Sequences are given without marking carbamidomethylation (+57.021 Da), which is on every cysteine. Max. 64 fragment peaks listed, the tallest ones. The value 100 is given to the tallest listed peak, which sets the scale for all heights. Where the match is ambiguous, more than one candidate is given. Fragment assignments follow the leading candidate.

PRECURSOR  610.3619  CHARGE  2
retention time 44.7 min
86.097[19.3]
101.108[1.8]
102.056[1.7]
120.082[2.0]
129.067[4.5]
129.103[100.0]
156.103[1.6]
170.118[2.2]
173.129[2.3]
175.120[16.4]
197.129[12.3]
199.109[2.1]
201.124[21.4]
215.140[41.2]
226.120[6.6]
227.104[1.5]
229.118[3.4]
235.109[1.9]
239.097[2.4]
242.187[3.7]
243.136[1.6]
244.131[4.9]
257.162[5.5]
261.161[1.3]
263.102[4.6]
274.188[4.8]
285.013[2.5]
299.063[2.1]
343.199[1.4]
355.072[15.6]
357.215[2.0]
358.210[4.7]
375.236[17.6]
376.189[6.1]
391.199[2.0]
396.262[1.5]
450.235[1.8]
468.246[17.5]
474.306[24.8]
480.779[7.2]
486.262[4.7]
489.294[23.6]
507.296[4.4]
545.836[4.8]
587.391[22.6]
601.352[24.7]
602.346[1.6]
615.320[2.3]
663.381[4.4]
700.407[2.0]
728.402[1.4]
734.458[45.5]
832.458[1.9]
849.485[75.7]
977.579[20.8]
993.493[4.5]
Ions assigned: [(175.12, "y1"), (274.19, "y2"), (375.24, "y3"), (474.31, "y4"), (587.39, "y5"), (734.46, "y6"), (849.49, "y7"), (977.58, "y8"), (489.29, "y8^2+"), (545.84, "y9^2+"), (243.14, "b2"), (486.26, "b4"), (257.16, "y2-NH3"), (358.21, "y3-NH3"), (832.46, "y7-NH3"), (480.78, "y8-NH3^2+"), (468.25, "b4-H2O"), (615.32, "b5-H2O"), (728.40, "b6-H2O"), (102.06, "a1"), (215.14, "a2"), (601.35, "precursor-H2O^2+"), (173.13, "int VT-CO"), (201.12, "int VT"), (235.11, "int DF-CO"), (242.19, "int IK"), (244.13, "int KD"), (261.16, "int FL"), (263.10, "int DF"), (357.22, "int IKD"), (376.19, "int DFL"), (391.20, "int KDF"), (86.10, "imm(L/I)"), (101.11, "imm(K)"), (120.08, "imm(F)")]
Possible sequences:
  EIKDFLVTVR, 99%
Modified residues: none
Molecular formula: C56H94N14O16
Monoisotopic mass: 1218.6972 Da
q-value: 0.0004
Protein: Large ribosomal subunit protein eL38 (rpl38, Q55GJ7)
Location: 7-16
Taxon: Dictyostelium discoideum
Observed mass: 1218.709 Da
Order taken from the database: none

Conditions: The sample analysed here came from Dictyostelium discoideum. Digest: trypsin. MS/MS on Q Exactive, fragmentation by HCD.